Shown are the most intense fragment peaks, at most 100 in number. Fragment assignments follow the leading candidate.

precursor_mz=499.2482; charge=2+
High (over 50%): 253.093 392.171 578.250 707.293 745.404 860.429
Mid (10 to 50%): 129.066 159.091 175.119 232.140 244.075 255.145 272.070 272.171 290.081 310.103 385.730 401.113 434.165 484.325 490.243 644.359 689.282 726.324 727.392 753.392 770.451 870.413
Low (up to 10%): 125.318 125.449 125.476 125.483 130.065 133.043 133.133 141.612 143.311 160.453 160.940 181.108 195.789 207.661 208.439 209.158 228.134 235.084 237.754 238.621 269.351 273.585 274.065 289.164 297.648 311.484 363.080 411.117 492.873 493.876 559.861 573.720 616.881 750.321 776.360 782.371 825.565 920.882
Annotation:
860.429 → y7
745.404 → y6
253.093 → b2
490.243 → precursor-H2O++
175.119 → y1
272.171 → y2
644.359 → y5
255.145 → y2-NH3
727.392 → y6-H2O
484.325 → y4
726.324 → b6
235.084 → b2-H2O
133.043 → imm C(cam)
Rank 1: HDTC[Carbamidomethyl]IVPR (0.99)
Monoisotopic mass: 996.4811 Da | Explained intensity: 34% | Backbone bonds with an ion: 6 of 7 | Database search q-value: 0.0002 | Protein's organism: Dehalococcoides mccartyi

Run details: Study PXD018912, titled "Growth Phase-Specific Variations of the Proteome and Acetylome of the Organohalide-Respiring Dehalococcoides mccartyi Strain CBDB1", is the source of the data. Species: Dehalococcoides mccartyi CBDB1. Conditions of this sample: strain: CBDB1; material: cells; medium: carbonate-buffered synthetic medium with acetate, hydrogen and 1,2,3-trichlorobenzene. Proteins were proteolysed with trypsin.